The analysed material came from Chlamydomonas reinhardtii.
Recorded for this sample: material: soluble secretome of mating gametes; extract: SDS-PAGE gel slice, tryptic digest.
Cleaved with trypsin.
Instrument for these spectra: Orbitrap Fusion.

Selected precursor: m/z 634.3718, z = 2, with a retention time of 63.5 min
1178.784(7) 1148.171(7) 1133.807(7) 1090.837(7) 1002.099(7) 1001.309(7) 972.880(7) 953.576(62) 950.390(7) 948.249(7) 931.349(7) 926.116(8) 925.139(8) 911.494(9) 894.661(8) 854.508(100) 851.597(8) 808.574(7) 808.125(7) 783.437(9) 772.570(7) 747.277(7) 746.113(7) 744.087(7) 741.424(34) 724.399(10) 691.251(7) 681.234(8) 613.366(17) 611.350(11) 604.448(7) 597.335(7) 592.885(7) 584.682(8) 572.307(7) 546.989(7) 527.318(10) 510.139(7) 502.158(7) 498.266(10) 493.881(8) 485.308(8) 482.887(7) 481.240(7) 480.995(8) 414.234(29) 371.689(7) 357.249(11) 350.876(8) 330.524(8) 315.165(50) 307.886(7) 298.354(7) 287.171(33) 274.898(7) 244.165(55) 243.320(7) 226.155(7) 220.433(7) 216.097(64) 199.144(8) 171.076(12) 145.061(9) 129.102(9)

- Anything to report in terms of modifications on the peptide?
  No, there is none to report.

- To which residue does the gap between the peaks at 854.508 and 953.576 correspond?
  The observed gap, 99.068, agrees with the residue mass of valine (V), 99.068.

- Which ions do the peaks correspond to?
  244.165 [y2] | 357.249 [y3] | 485.308 [y5] | 613.366 [y6] | 741.424 [y7] | 854.508 [y8] | 953.576 [y9] | 145.061 [b2] | 216.097 [b3] | 315.165 [b4] | 414.234 [b5] | 527.318 [b6] | 783.437 [b8] | 911.494 [b10] | 129.102 [y1-H2O] | 226.155 [y2-H2O] | 724.399 [y7-NH3] | 287.171 [a4] | 199.144 [internal VV]

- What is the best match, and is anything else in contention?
  1. SGAVVLQQGALPK | very strong, 99%

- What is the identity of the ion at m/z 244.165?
  That's y2 at m/z 244.165, in other words the last 2 residues (PK), charge 1+.

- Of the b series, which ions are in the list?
  b2, b3, b4, b5, b6, b8 and b10.

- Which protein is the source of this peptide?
  cGMP-dependent protein kinase (CPKG1, Q695H0), residues 189 to 201.

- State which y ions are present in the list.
  y2, y3, y5, y6, y7, y8 and y9.